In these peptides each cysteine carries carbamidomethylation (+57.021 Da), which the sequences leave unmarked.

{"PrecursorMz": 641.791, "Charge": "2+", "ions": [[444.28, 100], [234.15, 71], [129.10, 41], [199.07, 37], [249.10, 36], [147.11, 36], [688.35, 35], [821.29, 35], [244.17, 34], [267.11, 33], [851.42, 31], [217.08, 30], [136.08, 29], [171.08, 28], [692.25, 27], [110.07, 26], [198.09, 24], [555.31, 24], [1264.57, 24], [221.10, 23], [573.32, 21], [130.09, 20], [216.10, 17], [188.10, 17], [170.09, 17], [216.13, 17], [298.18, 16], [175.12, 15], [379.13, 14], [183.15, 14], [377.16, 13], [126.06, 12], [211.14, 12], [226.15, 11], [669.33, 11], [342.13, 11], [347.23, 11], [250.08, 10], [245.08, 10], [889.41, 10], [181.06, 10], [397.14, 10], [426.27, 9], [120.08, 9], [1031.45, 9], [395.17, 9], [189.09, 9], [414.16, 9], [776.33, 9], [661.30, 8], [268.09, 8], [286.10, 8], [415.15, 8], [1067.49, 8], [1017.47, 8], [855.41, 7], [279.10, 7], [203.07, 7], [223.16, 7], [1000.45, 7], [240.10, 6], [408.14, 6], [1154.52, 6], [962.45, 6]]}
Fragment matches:
m/z 147.11: y1
m/z 234.15: y2
m/z 347.23: y3
m/z 444.28: y4
m/z 573.32: y5
m/z 688.35: y6
m/z 851.42: y7
m/z 1067.49: y9
m/z 1154.52: y10
m/z 216.10: b2
m/z 129.10: y1-H2O
m/z 130.09: y1-NH3
m/z 216.13: y2-H2O
m/z 426.27: y4-H2O
m/z 555.31: y5-H2O
m/z 962.45: y8-H2O
m/z 198.09: b2-H2O
m/z 199.07: b2-NH3
m/z 286.10: b3-NH3
m/z 414.16: b4-H2O
m/z 415.15: b4-NH3
m/z 692.25: b6-H2O
m/z 821.29: b7-H2O
m/z 188.10: a2
m/z 183.15: PL-CO internal
m/z 189.09: SE-CO internal
m/z 211.14: PL internal
m/z 217.08: SE internal
m/z 245.08: DE internal
m/z 279.10: YD internal
m/z 298.18: PLS internal
m/z 342.13: DEP internal
m/z 408.14: EYD internal
m/z 136.08: Imm-Y
Shortlist:
1. QSSEYDEPLSK	99%
Mods: none
Formula: C54H83N13O23
Bond coverage: 9 of 10
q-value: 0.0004
Precursor neutral mass: 1281.567 Da
Stretches of unproven order: S3-E4

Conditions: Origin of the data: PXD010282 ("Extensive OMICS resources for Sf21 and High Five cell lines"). Organisms in this study: Spodoptera frugiperda and Trichoplusia ni. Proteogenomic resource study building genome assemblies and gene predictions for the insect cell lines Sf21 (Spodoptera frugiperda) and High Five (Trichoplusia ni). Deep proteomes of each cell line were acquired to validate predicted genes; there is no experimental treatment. The sample: strain: Sf21; material: cells; extract: tryptic peptides, high pH reversed-phase prefractionated; method: MaxQuant Andromeda peak list, HCD FTMS. Enzyme used for proteolysis: trypsin. These are deconvoluted peaks, so an ion of higher charge, the precursor included, can appear at its 1+ m/z.